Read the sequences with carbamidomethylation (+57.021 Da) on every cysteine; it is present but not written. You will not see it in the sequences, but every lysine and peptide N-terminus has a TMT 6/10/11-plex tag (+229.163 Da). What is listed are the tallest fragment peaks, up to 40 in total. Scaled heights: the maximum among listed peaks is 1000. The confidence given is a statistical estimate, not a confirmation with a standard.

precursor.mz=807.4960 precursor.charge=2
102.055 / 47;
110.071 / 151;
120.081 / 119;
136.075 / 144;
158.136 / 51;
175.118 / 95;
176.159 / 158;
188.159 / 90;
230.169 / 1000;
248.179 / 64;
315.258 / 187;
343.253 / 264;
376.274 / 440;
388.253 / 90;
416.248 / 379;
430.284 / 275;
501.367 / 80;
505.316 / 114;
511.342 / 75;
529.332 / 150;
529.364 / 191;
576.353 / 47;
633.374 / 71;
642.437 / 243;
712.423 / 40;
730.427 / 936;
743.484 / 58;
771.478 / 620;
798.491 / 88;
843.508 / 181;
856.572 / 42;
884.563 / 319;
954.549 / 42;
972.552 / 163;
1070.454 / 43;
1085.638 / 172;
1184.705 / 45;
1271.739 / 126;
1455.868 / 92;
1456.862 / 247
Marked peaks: {"376.274": "y1", "505.316": "y2", "576.353": "y3", "633.374": "y4", "730.427": "y5", "843.508": "y6", "972.552": "y7", "1085.638": "y8", "1184.705": "y9", "1271.739": "y10", "343.253": "b1", "430.284": "b2", "642.437": "b4", "771.478": "b5", "884.563": "b6", "712.423": "y5-H2O", "954.549": "y7-H2O", "511.342": "b3-H2O", "315.258": "a1", "743.484": "a5", "856.572": "a6", "798.491": "parent-H2O²⁺", "102.055": "immonium E", "230.169": "tag ion"}
Peptide candidates:
1) LSVIELPGAEK, probability 99%
PTMs: only the fixed ones
Molecular formula: C68[13C]8H130N14[15N]2O21
Matched intensity: 72%
Bonds covered: 10 of 10
Species: Nematostella vectensis
Order not shown by the fragments: none

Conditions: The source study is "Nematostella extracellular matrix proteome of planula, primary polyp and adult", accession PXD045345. Organism of origin: Nematostella vectensis. Recorded for this sample: material: decellularized mesoglea (extracellular matrix). Digestion: trypsin. Spectra from Q Exactive.